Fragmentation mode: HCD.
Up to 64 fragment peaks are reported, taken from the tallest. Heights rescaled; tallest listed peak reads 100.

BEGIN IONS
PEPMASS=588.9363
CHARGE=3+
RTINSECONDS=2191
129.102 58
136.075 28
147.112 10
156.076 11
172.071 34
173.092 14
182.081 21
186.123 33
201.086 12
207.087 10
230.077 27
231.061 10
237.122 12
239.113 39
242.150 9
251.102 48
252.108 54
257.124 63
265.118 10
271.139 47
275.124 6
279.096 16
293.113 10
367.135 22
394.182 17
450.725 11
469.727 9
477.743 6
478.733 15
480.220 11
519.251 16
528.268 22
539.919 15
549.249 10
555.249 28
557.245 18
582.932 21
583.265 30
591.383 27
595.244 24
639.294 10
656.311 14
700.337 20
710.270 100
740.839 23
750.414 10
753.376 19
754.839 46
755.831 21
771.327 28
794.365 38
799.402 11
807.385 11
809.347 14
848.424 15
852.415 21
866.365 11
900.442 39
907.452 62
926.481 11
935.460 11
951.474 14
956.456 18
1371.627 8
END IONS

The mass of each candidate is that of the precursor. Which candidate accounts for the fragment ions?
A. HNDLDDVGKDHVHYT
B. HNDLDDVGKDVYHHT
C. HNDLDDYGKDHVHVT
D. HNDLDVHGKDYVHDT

B, i.e. HNDLDDVGKDVYHHT. Looking at matched b and y ions, we get 13 for A, 17 for B, 6 for C and 4 for D.

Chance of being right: 99%
Assignments:
* 136.075 = immonium Y
* 186.123 = internal GK
* 230.077 = internal ND
* 231.061 = internal DD
* 239.113 = y2-H2O
* 252.108 = b2
* 257.124 = y2
* 275.124 = internal HH
* 367.135 = b3
* 394.182 = y3
* 469.727 = y8-H2O 2+
* 478.733 = y8 2+
* 480.220 = b4
* 528.268 = y9 2+
* 555.249 = b10 2+
* 557.245 = y4
* 582.932 = p-H2O 3+
* 583.265 = p-NH3 3+
* 595.244 = b5
* 656.311 = y5
* 710.270 = b6
* 754.839 = b13 2+
* 809.347 = b7
* 866.365 = b8
* 956.456 = y8
* 1371.627 = b12